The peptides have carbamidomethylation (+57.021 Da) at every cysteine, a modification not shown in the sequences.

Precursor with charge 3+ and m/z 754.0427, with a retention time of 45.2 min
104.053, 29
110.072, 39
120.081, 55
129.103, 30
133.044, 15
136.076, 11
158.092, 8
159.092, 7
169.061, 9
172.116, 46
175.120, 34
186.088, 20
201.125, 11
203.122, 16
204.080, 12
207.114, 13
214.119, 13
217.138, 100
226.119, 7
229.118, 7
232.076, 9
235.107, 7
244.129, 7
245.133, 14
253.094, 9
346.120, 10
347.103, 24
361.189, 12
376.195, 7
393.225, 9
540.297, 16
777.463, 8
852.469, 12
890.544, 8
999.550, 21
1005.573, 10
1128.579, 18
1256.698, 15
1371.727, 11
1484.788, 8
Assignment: MIGQCADLDKEFVNVFFAR
Reliability: firm, 99%
Mods: only the fixed ones
Theoretical neutral mass: 2259.0816 Da
Precursor error: +10.9 ppm
Explained intensity: 69%
Cleavages seen: 10 of 18
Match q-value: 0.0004
Interpreted peaks:
  104.053 imm M
  120.081 imm F
  133.044 imm C(cam)
  158.092 y(1)-NH3
  175.120 y(1)
  186.088 int GQ
  201.125 int DL-CO
  204.080 int CA-CO
  214.119 int VN
  217.138 a(2)
  229.118 int DL
  232.076 int CA
  244.129 int DK
  245.133 b(2)
  346.120 int GQC
  347.103 int CAD
  361.189 int FVN
  376.195 y(3)-NH3
  393.225 y(3)
  540.297 y(4)
  852.469 y(7)
  999.550 y(8)
  1128.579 y(9)
  1256.698 y(10)
  1371.727 y(11)
  1484.788 y(12)

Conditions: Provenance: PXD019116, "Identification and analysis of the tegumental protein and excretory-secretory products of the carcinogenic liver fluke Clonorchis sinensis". Species in the dataset: Rattus norvegicus and Clonorchis sinensis. Conditions of this sample: time: adult stage. The protease here was trypsin. The spectra were recorded on LTQ Orbitrap Elite.